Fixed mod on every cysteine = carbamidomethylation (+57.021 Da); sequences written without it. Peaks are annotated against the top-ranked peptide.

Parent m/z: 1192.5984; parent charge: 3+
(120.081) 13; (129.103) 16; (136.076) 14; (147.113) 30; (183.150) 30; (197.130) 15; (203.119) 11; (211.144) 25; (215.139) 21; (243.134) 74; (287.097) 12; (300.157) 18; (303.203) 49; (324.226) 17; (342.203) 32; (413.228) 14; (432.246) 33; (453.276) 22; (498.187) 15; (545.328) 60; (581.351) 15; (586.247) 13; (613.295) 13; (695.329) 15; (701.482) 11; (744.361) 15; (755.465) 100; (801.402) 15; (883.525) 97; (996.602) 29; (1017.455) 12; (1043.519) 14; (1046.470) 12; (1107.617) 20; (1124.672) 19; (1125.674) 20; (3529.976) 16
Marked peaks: 120.081 is Imm-F; 129.103 is y1-H2O; 147.113 is y1; 183.150 is internal PI-CO; 211.144 is internal PI; 215.139 is a2; 243.134 is b2; 287.097 is internal GDN; 300.157 is internal EVA; 303.203 is y3; 324.226 is internal PIL; 342.203 is b3; 432.246 is y4; 545.328 is y5; 755.465 is y7; 801.402 is b8; 883.525 is y9; 996.602 is y10; 1043.519 is b10; 1124.672 is y11; 1125.674 is y11 isotope
Putative peptide: LEVATGETIEFDTVMMVADGDNIQIGAPILEGVK, 0.90
Modifications: none; Elemental formula: C156H255N37O54S2; Calculated monoisotopic mass: 3574.7787 Da; Explained intensity: 76%; Backbone bonds with an ion: 12 of 33; Source protein: Large ribosomal subunit protein bL21 (rplU, B4F2A6); Species: Proteus mirabilis; Precursor neutral mass: 3574.773 Da; Residues whose order the peaks leave open: L1-E2, A4-T8, I9-E10, F11-I23, G26-A27, P28-I29, G32-V33

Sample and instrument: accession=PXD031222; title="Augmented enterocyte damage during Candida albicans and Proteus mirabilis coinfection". The study covers Candida albicans and Proteus mirabilis HI4320. Conditions of this sample: strain: HI4320; medium: KBM cell culture medium; treatment: none (unconditioned medium); time: 5 h. Protein cleavage by trypsin. Instrument for these spectra: Q Exactive HF.